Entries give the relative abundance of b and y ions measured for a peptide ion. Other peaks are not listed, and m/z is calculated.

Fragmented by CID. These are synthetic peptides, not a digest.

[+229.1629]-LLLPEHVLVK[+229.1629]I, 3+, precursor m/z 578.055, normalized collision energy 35
343.254	2	b1
351.260	3	y4++
456.338	18	b2
466.792	100	b6++
469.323	5	y6++
489.360	21	y2
516.326	61	b7++
569.422	12	b3
588.428	24	y3
622.402	15	b9++
701.512	46	y4
795.518	15	b5
800.581	13	y5
932.577	2	b6

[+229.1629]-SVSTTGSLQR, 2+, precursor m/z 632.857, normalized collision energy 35
303.178	3	y2
317.202	29	b1
381.709	5	y7++
416.271	31	b2
425.225	3	y8++
503.303	19	b3
560.315	13	y5
604.350	17	b4
661.363	14	y6
705.398	17	b5
762.419	32	b6
849.452	100	b7
948.511	33	y9
962.536	27	b8
1090.594	38	b9

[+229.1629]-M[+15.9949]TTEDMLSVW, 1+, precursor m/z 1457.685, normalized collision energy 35
708.344	9	b4
823.370	63	b5
879.392	9	y7
954.411	40	b6
1067.495	97	b7
1154.527	71	b8
1253.595	100	b9

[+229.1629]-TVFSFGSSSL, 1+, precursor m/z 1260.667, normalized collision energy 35
430.286	39	b2
577.355	78	b3
597.288	2	y6
664.387	83	b4
684.320	2	y7
811.455	71	b5
831.388	4	y8
868.477	78	b6
930.457	3	y9
955.509	100	b7
1042.541	79	b8
1129.573	78	b9

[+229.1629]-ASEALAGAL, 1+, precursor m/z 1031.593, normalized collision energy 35
301.207	2	b1
388.239	4	b2
517.282	27	b3
588.319	49	b4
701.403	77	b5
772.440	84	b6
829.462	66	b7
900.499	100	b8

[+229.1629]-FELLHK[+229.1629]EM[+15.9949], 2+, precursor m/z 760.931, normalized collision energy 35
506.281	33	b2
613.887	44	b6++
619.365	22	b3
652.354	22	y3
678.408	100	b7++
732.449	44	b4
789.413	22	y4
869.508	22	b5
1015.581	11	y6

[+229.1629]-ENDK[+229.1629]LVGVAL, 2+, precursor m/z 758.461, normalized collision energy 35
359.213	4	b1
458.297	2	y5
473.256	11	b2
529.816	36	b5++
571.381	3	y6
579.350	65	b6++
588.283	49	b3
607.861	92	b7++
657.395	97	b8++
692.914	100	b9++
928.639	37	y7
945.541	2	b4
1043.666	2	y8
1058.625	4	b5
1157.693	8	b6

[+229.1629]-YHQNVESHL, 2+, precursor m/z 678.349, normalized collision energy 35
269.161	12	y2
356.193	16	y3
386.701	4	b4++
393.234	4	b1
436.235	6	b5++
485.235	8	y4
500.756	16	b6++
530.292	22	b2
544.272	14	b7++
584.304	8	y5
612.802	100	b8++
658.351	18	b3
698.347	4	y6
772.394	12	b4
826.405	4	y7
871.462	20	b5
963.464	4	y8
1000.505	51	b6
1087.537	22	b7

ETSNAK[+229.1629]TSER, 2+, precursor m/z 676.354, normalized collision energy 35
231.098	1	b2
304.162	10	y2
391.194	7	y3
425.253	13	y5++
432.173	5	b4
460.772	17	y6++
481.261	9	b7++
492.241	5	y4
517.793	10	y7++
524.777	12	b8++
561.309	49	y8++
611.833	100	y9++
849.499	2	y5
860.468	24	b6
920.536	4	y6
961.515	10	b7
1034.579	4	y7
1048.547	9	b8
1121.611	3	y8
1177.590	56	b9

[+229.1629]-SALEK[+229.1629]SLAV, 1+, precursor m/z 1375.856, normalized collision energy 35
501.323	2	b3
630.366	10	b4
746.497	14	y5
875.540	6	y6
987.624	39	b5
988.624	8	y7
1059.661	8	y8
1074.656	39	b6
1187.740	76	b7
1258.777	100	b8